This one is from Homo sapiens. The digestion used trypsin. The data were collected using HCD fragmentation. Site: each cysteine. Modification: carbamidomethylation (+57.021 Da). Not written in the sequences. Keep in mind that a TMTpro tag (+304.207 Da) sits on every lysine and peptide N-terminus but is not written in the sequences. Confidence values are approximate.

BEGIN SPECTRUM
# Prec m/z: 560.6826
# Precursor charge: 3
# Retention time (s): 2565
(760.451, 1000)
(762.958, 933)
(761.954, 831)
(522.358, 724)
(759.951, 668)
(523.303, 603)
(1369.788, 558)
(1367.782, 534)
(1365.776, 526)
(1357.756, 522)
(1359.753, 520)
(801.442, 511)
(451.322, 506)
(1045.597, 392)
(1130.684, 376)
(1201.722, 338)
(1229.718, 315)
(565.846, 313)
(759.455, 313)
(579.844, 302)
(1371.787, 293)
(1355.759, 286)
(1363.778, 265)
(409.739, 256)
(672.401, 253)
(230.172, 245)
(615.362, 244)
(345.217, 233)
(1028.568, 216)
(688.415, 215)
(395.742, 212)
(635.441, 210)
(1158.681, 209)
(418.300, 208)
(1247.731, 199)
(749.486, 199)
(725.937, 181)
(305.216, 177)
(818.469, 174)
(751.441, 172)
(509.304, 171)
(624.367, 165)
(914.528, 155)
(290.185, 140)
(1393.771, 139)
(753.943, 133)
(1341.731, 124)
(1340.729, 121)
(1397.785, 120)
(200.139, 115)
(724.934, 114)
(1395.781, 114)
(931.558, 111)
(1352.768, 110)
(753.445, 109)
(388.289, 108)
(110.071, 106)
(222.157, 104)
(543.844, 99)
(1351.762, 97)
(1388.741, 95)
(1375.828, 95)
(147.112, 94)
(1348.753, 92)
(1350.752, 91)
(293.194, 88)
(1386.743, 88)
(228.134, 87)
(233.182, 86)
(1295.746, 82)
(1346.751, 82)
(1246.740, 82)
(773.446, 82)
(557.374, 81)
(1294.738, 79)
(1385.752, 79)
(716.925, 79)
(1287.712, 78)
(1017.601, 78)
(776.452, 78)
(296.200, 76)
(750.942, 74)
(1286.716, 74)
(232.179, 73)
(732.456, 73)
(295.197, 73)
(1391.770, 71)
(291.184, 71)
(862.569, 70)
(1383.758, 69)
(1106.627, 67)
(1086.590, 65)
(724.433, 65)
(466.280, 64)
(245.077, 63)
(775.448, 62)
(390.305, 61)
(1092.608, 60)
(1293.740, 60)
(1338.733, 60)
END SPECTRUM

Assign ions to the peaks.
451.32 y1 | 522.36 y2 | 635.44 y3 | 749.49 y4 | 862.57 y5 | 418.30 b1 | 345.22 b3^2 | 818.47 b4 | 409.74 b4^2 | 931.56 b5 | 466.28 b5^2 | 1045.60 b6 | 523.30 b6^2 | 1158.68 b7 | 579.84 b7^2 | 1229.72 b8 | 615.36 b8^2 | 732.46 y4-NH3 | 557.37 b2-NH3 | 672.40 b3-NH3 | 801.44 b4-NH3 | 914.53 b5-NH3 | 1028.57 b6-NH3 | 390.31 a1 | 1017.60 a6 | 1130.68 a7 | 1201.72 a8 | 305.22 tag ion

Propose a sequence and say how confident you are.
LRDEINLAK
P(correct): 99%